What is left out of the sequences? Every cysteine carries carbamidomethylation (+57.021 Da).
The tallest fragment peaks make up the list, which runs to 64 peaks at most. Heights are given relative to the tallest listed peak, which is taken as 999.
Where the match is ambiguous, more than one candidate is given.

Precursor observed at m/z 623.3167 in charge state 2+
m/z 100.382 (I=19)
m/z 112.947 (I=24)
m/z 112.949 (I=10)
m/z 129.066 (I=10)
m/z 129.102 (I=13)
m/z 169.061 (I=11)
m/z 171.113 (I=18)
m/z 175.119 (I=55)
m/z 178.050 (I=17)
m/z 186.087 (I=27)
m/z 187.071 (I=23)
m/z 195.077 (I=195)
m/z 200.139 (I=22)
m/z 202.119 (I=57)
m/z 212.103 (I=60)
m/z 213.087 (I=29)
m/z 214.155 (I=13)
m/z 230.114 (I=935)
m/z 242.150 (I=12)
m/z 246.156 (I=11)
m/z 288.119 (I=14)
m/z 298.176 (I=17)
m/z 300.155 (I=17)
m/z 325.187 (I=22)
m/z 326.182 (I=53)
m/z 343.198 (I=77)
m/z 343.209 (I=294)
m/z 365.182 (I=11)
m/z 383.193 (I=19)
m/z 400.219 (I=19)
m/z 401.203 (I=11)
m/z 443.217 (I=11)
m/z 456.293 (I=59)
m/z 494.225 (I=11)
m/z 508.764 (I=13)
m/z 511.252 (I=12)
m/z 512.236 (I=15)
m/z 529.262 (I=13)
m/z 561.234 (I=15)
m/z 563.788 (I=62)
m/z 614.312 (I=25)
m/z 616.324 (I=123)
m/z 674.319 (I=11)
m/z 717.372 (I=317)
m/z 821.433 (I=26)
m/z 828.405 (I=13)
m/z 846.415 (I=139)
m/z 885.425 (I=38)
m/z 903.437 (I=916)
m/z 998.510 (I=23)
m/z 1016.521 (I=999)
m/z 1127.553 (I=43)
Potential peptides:
1. TQLGETCIPAR (0.99)
Molecular formula: C51H88N16O18S | Monoisotopic mass: 1244.6183 Da | Error: +0.4 ppm | Intensity explained: 72% | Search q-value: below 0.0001 | Precursor neutral mass: 1244.619 Da | Residues whose order the peaks leave open: T1-Q2
Peak identities: y_1 175.119, y_2 246.156, y_3 343.209, y_4 456.293, y_5 616.324, y_6 717.372, y_7 846.415, y_9 1016.521, y_9(2+) 508.764, b_2 230.114, b_3 343.198, b_4 400.219, b_5 529.262, y_3-17 326.182, y_5-17(2+) 300.155, y_7-18 828.405, y_8-18(2+) 443.217, y_9-18 998.510, y_10-17 1127.553, y_10-18(2+) 563.788, b_2-18 212.103, b_2-17 213.087, b_3-18 325.187, b_4-17 383.193, b_5-18 511.252, b_5-17 512.236, a_2 202.119, precursor-18(2+) 614.312, int(GE-18) 169.061, int(LG) 171.113, int(GE) 187.071, int(QL-28) 214.155, int(QL) 242.150, int(GET) 288.119, int(LGET) 401.203

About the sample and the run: The study's record names Sulfurospirillum multivorans and Sulfurospirillum cavolei NBRC 109482. Sample details: material: cells; extract: crude extract, short SDS gel cleanup. The digestion used trypsin. Spectra were acquired by HCD fragmentation; the instrument was Orbitrap Fusion.